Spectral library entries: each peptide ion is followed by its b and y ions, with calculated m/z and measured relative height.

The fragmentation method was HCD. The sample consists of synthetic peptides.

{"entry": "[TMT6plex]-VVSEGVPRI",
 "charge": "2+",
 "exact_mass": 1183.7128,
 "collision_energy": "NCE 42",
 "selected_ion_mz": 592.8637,
 "peak_list": [[132.10, 2, "y1"], [271.18, 47, "y5++"], [288.20, 3, "y2"], [329.24, 100, "b1"], [385.26, 33, "y3"], [428.31, 34, "b2"], [484.32, 3, "y4"], [515.34, 23, "b3"], [527.32, 13, "b8++"], [541.35, 43, "y5"], [644.38, 28, "b4"], [670.39, 4, "y6"], [701.40, 98, "b5"], [757.42, 14, "y7"], [800.47, 34, "b6"], [856.49, 24, "y8"]]}

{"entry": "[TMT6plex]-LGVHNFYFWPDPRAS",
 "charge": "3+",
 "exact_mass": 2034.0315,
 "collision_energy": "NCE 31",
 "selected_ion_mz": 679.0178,
 "peak_list": [[318.71, 11, "b4++"], [321.66, 2, "y6++"], [375.73, 41, "b5++"], [430.24, 100, "y4"], [449.26, 41, "b6++"], [499.34, 7, "b3"], [530.79, 30, "b7++"], [604.33, 17, "b8++"], [636.40, 5, "b4"], [642.32, 10, "y6"], [697.37, 3, "b9++"], [750.45, 2, "b5"], [803.41, 2, "b11++"], [828.40, 5, "y7"], [897.51, 2, "b6"], [975.47, 6, "y8"], [1060.58, 2, "b7"], [1138.53, 3, "y9"], [1207.65, 2, "b8"]]}

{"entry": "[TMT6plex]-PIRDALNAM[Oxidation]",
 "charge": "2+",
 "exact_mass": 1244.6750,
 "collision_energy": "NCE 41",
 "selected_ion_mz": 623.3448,
 "peak_list": [[166.05, 48, "y1"], [237.09, 16, "y2"], [356.22, 73, "b4++"], [391.74, 25, "b5++"], [440.31, 35, "b2"], [448.28, 40, "b6++"], [505.30, 100, "b7++"], [540.82, 14, "b8++"], [596.41, 8, "b3"], [711.44, 19, "b4"], [782.47, 16, "b5"], [895.56, 27, "b6"], [1009.60, 33, "b7"]]}

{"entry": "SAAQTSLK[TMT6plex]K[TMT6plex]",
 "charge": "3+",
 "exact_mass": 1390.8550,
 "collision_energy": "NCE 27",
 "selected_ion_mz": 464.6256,
 "peak_list": [[159.08, 18, "b2"], [230.11, 8, "b3"], [367.27, 14, "y2++"], [376.28, 12, "y1"], [423.81, 13, "y3++"], [467.33, 45, "y4++"], [517.85, 100, "y5++"], [581.88, 40, "y6++"], [617.40, 33, "y7++"]]}

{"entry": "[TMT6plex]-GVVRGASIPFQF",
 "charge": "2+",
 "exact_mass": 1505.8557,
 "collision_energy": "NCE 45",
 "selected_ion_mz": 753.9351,
 "peak_list": [[166.09, 58, "y1"], [287.19, 42, "b1"], [294.14, 24, "y2"], [385.25, 32, "b6++"], [386.26, 96, "b2"], [428.76, 100, "b7++"], [485.33, 65, "b3"], [533.83, 45, "b9++"], [538.27, 14, "y4"], [607.37, 14, "b10++"], [641.43, 21, "b4"], [671.40, 10, "b11++"], [769.49, 15, "b6"], [856.52, 56, "b7"], [969.60, 19, "b8"]]}

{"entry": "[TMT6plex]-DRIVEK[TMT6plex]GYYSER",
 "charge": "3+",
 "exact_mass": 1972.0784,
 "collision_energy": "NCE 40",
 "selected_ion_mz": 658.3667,
 "peak_list": [[175.12, 100, "y1"], [251.15, 6, "b2++"], [304.16, 7, "y2"], [345.20, 26, "b1"], [391.19, 5, "y3"], [421.75, 3, "b5++"], [554.26, 6, "y4"], [566.30, 7, "y7++"], [614.38, 3, "b3"], [628.89, 3, "b7++"], [680.36, 6, "y9++"], [710.42, 4, "b8++"], [717.32, 3, "y5"], [736.90, 10, "y10++"], [774.34, 9, "y6"], [791.95, 2, "b9++"], [814.95, 5, "y11++"], [842.49, 9, "b5"], [899.99, 27, "b11++"]]}

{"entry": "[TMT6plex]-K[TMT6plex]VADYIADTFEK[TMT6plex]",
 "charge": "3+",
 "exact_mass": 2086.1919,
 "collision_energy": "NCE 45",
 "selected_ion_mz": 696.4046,
 "peak_list": [[294.22, 8, "b1++"], [343.75, 5, "b2++"], [376.28, 18, "y1"], [379.27, 7, "b3++"], [436.78, 100, "b4++"], [505.32, 14, "y2"], [518.32, 14, "b5++"], [574.86, 4, "b6++"], [587.43, 8, "b1"], [610.38, 2, "b7++"], [652.39, 7, "y3"], [667.89, 4, "b8++"], [686.50, 3, "b2"], [753.43, 7, "y4"], [757.53, 2, "b3"], [868.46, 4, "y5"], [872.56, 19, "b4"], [939.50, 5, "y6"], [1035.62, 4, "b5"]]}

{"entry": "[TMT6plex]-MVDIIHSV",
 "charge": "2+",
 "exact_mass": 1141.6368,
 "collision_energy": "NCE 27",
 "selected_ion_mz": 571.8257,
 "peak_list": [[205.12, 6, "y2"], [342.18, 41, "y3"], [361.21, 2, "b1"], [455.26, 3, "y4"], [460.28, 1, "b2"], [469.77, 100, "b6++"], [513.29, 65, "b7++"], [568.35, 7, "y5"], [575.31, 22, "b3"], [688.39, 23, "b4"], [801.47, 70, "b5"], [938.53, 2, "b6"]]}

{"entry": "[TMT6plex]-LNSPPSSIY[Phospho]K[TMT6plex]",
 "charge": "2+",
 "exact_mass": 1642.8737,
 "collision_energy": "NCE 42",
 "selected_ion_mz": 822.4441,
 "peak_list": [[343.25, 84, "b1"], [376.28, 69, "y1"], [457.30, 100, "b2"], [502.26, 5, "y6++"], [544.33, 60, "b3"], [550.78, 8, "y7++"], [619.31, 30, "y2"], [641.38, 4, "b4"], [732.39, 9, "y3"], [819.42, 12, "y4"], [825.47, 4, "b6"], [906.45, 13, "y5"], [912.50, 8, "b7"], [1003.51, 16, "y6"], [1025.58, 3, "b8"], [1100.56, 16, "y7"], [1187.59, 3, "y8"], [1301.63, 1, "y9"]]}

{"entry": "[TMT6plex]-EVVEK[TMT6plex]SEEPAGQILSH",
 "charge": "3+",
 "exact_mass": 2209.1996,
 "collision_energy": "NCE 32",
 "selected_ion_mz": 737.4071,
 "peak_list": [[156.08, 55, "y1"], [243.11, 44, "y2"], [356.19, 12, "y3"], [359.21, 6, "b1"], [458.28, 5, "b2"], [522.33, 3, "b5++"], [557.35, 5, "b3"], [565.84, 3, "b6++"], [630.37, 14, "b7++"], [686.39, 6, "b4"], [694.89, 57, "b8++"], [725.39, 6, "y7"], [743.41, 5, "b9++"], [778.93, 17, "b10++"], [807.44, 20, "b11++"], [822.45, 4, "y8"], [871.47, 100, "b12++"], [928.01, 41, "b13++"], [984.56, 23, "b14++"], [1028.07, 25, "b15++"], [1388.77, 3, "b8"]]}

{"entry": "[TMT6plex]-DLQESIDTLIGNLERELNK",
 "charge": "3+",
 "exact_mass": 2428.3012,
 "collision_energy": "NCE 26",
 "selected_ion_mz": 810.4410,
 "peak_list": [[147.11, 17, "y1"], [261.16, 33, "y2"], [536.79, 17, "y9++"], [593.33, 17, "y10++"], [700.40, 17, "y12++"], [715.38, 33, "b4"], [788.43, 17, "y6"], [802.41, 33, "b5"], [915.50, 17, "b6"], [964.02, 17, "b15++"], [1015.55, 17, "y8"], [1028.54, 50, "b16++"], [1030.53, 33, "b7"], [1072.57, 100, "y9"], [1085.08, 33, "b17++"], [1131.57, 33, "b8"], [1142.11, 33, "b18++"], [1185.66, 50, "y10"], [1244.66, 33, "b9"]]}

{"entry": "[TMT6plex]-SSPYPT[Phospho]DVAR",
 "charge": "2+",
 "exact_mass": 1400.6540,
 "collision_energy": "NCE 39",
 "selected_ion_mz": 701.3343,
 "peak_list": [[175.12, 71, "y1"], [246.16, 11, "y2"], [317.20, 43, "b1"], [345.22, 100, "y3"], [404.23, 45, "b2"], [460.25, 9, "y4"], [501.29, 3, "b3"], [664.35, 64, "b4"]]}

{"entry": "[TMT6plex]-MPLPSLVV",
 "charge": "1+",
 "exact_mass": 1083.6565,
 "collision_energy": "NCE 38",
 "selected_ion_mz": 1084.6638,
 "peak_list": [[217.15, 2, "y2"], [330.24, 1, "y3"], [361.21, 100, "b1"], [458.26, 44, "b2"], [514.32, 10, "y5"], [571.35, 43, "b3"], [668.40, 1, "b4"], [724.46, 1, "y7"], [755.43, 13, "b5"], [868.52, 8, "b6"], [967.58, 2, "b7"]]}